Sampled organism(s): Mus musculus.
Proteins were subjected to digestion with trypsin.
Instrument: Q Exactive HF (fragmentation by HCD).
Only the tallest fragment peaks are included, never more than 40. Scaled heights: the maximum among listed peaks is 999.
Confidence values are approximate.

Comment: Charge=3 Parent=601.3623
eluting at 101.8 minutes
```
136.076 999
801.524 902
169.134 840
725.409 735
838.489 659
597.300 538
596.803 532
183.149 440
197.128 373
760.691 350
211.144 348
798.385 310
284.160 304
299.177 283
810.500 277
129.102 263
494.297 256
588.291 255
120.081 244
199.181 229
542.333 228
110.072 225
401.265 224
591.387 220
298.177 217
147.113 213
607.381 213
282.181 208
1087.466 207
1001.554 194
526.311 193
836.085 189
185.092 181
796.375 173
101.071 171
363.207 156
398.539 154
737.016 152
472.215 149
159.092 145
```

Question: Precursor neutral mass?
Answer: Multiplying (m/z − 1.00728) by 3 gives a neutral mass of 1801.065 Da.

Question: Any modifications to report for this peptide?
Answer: No modifications to list.

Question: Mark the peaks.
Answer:
y1: 147.113
y5: 591.387
y7: 801.524
y7^2+: 401.265
b4: 526.311
b5^2+: 299.177
b6: 725.409
b6^2+: 363.207
b7: 838.489
b8: 1001.554
y1-18: 129.102
a7: 810.500
int(PIA): 282.181
int(PIAIF): 542.333
imm. Q: 101.071
imm. F: 120.081
imm. Y: 136.076

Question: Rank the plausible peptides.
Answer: RLQQAQLYPIAIFIK [0.99]

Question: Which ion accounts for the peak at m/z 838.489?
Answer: The peak at m/z 838.489 belongs to b7, i.e. the first 7 residues (RLQQAQL), charge 1+.

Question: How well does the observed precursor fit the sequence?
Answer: We calculate m/z 601.3611, so the error is +2.0 ppm.